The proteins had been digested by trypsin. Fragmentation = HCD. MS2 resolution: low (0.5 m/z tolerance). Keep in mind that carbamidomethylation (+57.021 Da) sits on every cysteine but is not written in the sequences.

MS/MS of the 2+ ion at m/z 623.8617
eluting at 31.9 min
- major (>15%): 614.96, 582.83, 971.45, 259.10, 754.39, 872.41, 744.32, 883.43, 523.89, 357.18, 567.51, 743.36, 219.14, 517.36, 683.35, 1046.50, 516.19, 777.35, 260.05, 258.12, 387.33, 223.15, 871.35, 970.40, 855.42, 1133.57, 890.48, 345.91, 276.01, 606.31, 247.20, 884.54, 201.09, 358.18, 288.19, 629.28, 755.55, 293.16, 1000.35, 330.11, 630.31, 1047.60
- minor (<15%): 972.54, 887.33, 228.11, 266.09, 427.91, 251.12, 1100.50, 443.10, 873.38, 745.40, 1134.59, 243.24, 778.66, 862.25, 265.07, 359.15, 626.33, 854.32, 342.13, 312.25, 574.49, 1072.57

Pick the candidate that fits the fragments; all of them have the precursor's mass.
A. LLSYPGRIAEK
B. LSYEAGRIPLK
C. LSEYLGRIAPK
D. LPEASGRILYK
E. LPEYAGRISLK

Answer: B
Ion types: b and y; matched: 6 for A, 15 for B, 11 for C, 3 for D and 6 for E.

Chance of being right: 99%
Annotation: 614.96 is parent-H2O++, 754.39 is y7, 872.41 is b8-H2O, 883.43 is y8, 523.89 is y9++, 357.18 is y3, 567.51 is y10++, 683.35 is y6, 1046.50 is y9, 777.35 is b7, 970.40 is b9-NH3, 1133.57 is y10, 890.48 is b8, 884.54 is y8 M+1, 201.09 is b2, 755.55 is y7 M+1, 1047.60 is y9 M+1, 1100.50 is b10, 1134.59 is y10 M+1, 626.33 is y5, 342.13 is y6++, 1072.57 is a10